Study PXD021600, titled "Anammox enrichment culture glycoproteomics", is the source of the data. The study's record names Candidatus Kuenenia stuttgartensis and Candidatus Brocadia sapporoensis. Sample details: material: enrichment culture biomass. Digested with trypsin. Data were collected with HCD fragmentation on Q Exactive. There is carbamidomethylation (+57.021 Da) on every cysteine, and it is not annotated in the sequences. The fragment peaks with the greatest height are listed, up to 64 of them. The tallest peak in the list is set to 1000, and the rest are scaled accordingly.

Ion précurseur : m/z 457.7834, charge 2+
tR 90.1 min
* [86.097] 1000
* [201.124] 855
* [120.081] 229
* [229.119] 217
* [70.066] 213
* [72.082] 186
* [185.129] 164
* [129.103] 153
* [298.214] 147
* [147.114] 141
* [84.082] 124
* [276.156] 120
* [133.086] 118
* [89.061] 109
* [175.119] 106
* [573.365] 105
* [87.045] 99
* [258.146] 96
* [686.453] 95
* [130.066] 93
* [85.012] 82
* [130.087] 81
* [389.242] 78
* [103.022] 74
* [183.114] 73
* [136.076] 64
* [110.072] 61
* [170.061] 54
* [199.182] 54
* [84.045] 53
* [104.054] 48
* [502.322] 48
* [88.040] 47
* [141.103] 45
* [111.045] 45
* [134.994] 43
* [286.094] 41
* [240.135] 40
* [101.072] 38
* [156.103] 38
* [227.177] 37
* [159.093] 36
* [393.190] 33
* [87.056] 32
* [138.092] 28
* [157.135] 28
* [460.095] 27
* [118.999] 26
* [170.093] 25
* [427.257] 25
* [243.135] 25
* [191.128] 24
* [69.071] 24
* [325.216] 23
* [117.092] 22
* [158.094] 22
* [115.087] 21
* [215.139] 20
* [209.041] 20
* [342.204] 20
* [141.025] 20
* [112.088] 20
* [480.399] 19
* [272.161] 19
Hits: {"DLLALIEK": "high, 99%"}
Modifications: none
Molecular formula: C42H75N9O13
Theoretical neutral mass: 913.5484 Da
Error: +4.2 ppm
Intensity explained: 62%
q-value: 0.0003
Protein: Bifunctional protein FolD (folD, Q1Q648)
Order not shown by the fragments: D1-L2
Assignments:
* [86.097] 1000 [immonium L/I]
* [201.124] 855 [a2]
* [120.081] 229 [n/a]
* [229.119] 217 [b2]
* [70.066] 213 [n/a]
* [72.082] 186 [n/a]
* [185.129] 164 [internal-LA]
* [129.103] 153 [y1-H2O]
* [298.214] 147 [internal-LLA]
* [147.114] 141 [y1]
* [84.082] 124 [immonium K-NH3]
* [276.156] 120 [y2]
* [133.086] 118 [n/a]
* [89.061] 109 [n/a]
* [175.119] 106 [n/a]
* [573.365] 105 [y5]
* [87.045] 99 [n/a]
* [258.146] 96 [y2-H2O]
* [686.453] 95 [y6]
* [130.066] 93 [n/a]
* [85.012] 82 [n/a]
* [130.087] 81 [y1-NH3]
* [389.242] 78 [y3]
* [103.022] 74 [n/a]
* [183.114] 73 [n/a]
* [136.076] 64 [n/a]
* [110.072] 61 [n/a]
* [170.061] 54 [n/a]
* [199.182] 54 [internal-LL-CO]
* [84.045] 53 [immonium E-H2O]
* [104.054] 48 [n/a]
* [502.322] 48 [y4]
* [88.040] 47 [a1]
* [141.103] 45 [n/a]
* [111.045] 45 [n/a]
* [134.994] 43 [n/a]
* [286.094] 41 [n/a]
* [240.135] 40 [n/a]
* [101.072] 38 [n/a]
* [156.103] 38 [n/a]
* [227.177] 37 [internal-LL]
* [159.093] 36 [n/a]
* [393.190] 33 [n/a]
* [87.056] 32 [n/a]
* [138.092] 28 [n/a]
* [157.135] 28 [internal-LA-CO]
* [460.095] 27 [n/a]
* [118.999] 26 [n/a]
* [170.093] 25 [n/a]
* [427.257] 25 [internal-ALIE]
* [243.135] 25 [internal-IE]
* [191.128] 24 [n/a]
* [69.071] 24 [n/a]
* [325.216] 23 [n/a]
* [117.092] 22 [n/a]
* [158.094] 22 [n/a]
* [115.087] 21 [n/a]
* [215.139] 20 [internal-IE-CO]
* [209.041] 20 [n/a]
* [342.204] 20 [b3]
* [141.025] 20 [n/a]
* [112.088] 20 [n/a]
* [480.399] 19 [n/a]
* [272.161] 19 [n/a]